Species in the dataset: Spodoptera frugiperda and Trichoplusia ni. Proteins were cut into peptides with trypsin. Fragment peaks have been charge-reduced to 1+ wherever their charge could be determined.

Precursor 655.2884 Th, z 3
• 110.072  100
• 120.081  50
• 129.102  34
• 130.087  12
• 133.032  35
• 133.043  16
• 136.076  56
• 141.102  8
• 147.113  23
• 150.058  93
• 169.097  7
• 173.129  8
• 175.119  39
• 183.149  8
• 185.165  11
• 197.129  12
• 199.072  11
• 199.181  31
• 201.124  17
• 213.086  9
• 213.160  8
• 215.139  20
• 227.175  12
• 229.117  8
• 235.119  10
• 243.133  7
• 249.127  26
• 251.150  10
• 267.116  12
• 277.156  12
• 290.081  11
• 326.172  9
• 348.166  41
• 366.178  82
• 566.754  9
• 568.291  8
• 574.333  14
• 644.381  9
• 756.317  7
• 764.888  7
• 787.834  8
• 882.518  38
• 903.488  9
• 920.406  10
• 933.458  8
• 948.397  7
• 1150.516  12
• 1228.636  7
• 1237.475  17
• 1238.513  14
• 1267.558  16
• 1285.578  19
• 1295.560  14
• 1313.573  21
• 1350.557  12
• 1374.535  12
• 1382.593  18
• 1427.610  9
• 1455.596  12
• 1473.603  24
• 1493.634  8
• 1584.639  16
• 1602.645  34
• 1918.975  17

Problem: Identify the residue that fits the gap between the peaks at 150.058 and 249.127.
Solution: Observed difference: 99.069. Matching residue: valine (V). Residue mass: 99.068.

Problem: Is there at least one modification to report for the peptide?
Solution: Yes. To report: carbamidomethylation on C9 and carbamidomethylation on C12.

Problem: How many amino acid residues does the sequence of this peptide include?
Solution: Number of residues: 16.

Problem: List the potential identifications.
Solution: EVHPGLYHC(cam)GYC(cam)ELVM
How sure: 99%

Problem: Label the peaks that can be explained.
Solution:
y1	150.058
y2	249.127
b2	229.117
b3	366.178
b8	933.458
b10	1150.516
b11	1313.573
b12	1473.603
b13	1602.645
b3-18	348.166
b10-18^2	566.754
b11-18	1295.560
b12-18	1455.596
b13-18	1584.639
a2	201.124
a11	1285.578
internal LV-28	185.165
internal LV	213.160
internal EL-28	215.139
internal HP	235.119
internal EL	243.133
internal LY	277.156
internal C(cam)E	290.081
internal PGLYH	568.291
H immonium	110.072
C(cam) immonium	133.043
Y immonium	136.076

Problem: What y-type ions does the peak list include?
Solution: y1 and y2.

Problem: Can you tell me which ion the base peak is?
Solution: m/z 110.072 is assigned as H immonium, that is, the immonium ion of histidine.